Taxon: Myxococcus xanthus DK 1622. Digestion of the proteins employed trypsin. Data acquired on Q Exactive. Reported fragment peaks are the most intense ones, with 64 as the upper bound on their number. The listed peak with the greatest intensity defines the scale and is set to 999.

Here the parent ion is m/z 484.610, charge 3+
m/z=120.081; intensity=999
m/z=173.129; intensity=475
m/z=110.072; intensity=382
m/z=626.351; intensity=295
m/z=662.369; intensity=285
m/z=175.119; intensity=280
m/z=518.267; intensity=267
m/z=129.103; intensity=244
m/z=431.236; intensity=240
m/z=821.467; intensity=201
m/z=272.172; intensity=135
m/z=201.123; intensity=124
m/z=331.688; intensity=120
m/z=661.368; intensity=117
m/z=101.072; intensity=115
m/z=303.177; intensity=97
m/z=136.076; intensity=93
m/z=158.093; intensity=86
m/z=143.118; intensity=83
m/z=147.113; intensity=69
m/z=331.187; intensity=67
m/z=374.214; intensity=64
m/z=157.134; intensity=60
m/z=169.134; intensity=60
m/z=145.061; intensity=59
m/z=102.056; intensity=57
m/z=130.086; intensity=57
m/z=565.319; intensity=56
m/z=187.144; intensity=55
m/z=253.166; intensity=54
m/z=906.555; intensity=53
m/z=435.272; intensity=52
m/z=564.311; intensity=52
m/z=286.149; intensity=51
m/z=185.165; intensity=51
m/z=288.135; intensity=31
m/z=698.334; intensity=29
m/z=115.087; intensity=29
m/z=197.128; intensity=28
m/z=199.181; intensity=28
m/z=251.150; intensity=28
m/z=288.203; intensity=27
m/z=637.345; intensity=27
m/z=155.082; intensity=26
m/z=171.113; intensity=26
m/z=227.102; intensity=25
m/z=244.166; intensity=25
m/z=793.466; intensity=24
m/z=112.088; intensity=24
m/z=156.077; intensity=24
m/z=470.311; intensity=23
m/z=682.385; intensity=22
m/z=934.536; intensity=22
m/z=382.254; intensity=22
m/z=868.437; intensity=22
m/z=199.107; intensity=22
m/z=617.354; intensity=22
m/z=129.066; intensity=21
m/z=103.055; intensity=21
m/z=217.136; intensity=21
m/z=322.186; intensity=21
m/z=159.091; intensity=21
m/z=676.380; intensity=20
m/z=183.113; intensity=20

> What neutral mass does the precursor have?
1450.808 Da; that is (m/z − 1.00728) times 3.

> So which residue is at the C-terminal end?
R = arginine.

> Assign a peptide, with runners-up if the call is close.
TVLRFFGLSGAGAR
Reliability: 0.99

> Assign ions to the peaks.
101.072 (int. GA-CO), 112.088 (R-NH3 immonium), 120.081 (F immonium), 129.066 (int. GA), 143.118 (int. GL-CO), 145.061 (int. SG), 158.093 (y1-NH3), 171.113 (int. GL), 173.129 (a2), 175.119 (y1), 183.113 (b2-H2O), 201.123 (b2), 286.149 (y3-NH3), 303.177 (y3), 374.214 (y4), 431.236 (y5), 470.311 (b4), 518.267 (y6), 626.351 (y12²⁺), 793.466 (a7), 821.467 (b7)

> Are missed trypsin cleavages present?
Yes: after R4 (1 in all).

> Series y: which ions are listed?
y1, y3, y4, y5, y6 and y12.

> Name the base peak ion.
m/z 120.081 is labelled F immonium, which refers to the immonium ion of phenylalanine.